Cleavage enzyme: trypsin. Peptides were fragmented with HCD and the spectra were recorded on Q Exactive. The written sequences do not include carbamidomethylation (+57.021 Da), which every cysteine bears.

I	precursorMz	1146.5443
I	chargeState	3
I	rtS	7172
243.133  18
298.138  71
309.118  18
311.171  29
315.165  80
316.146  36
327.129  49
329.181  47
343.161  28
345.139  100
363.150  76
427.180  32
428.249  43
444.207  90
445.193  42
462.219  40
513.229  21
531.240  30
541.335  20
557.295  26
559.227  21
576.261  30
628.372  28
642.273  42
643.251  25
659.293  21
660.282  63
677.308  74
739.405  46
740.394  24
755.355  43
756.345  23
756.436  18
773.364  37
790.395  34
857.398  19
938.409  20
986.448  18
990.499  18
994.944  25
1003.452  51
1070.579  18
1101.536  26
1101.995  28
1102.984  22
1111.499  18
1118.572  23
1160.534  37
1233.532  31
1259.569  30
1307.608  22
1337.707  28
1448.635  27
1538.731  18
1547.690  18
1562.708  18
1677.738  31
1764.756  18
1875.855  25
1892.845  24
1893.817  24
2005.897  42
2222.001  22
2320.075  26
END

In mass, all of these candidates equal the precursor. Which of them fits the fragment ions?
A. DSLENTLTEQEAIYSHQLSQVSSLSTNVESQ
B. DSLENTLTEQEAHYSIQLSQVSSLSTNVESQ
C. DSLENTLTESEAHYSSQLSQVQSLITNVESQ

(C)
Ion types: b and y; matched: 10 for A, 10 for B and 18 for C.

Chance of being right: 0.99
Assigned peaks: 243.133 int(LE), 298.138 b3-H2O, 311.171 int(NTL-H2O), 315.165 int(SQV), 316.146 b3, 329.181 int(NTL), 343.161 int(NVE), 345.139 y3-H2O, 363.150 y3, 427.180 b4-H2O, 428.249 int(LSQV), 444.207 y4-H2O, 445.193 b4, 462.219 y4, 531.240 a5, 559.227 b5, 576.261 y5, 642.273 b6-H2O, 643.251 b6-NH3, 659.293 y6-H2O, 660.282 b6, 677.308 y6, 755.355 b7-H2O, 756.345 b7-NH3, 773.364 b7, 790.395 y7, 857.398 b8-NH3, 938.409 b17-NH3++, 990.499 y9, 994.944 b18-NH3++, 1003.452 b9, 1101.536 y10-NH3, 1101.995 b20-H2O++, 1118.572 y10, 1160.534 b21++, 1259.569 b23-NH3++, 1677.738 b15, 1764.756 b16, 2005.897 b18, 2320.075 b21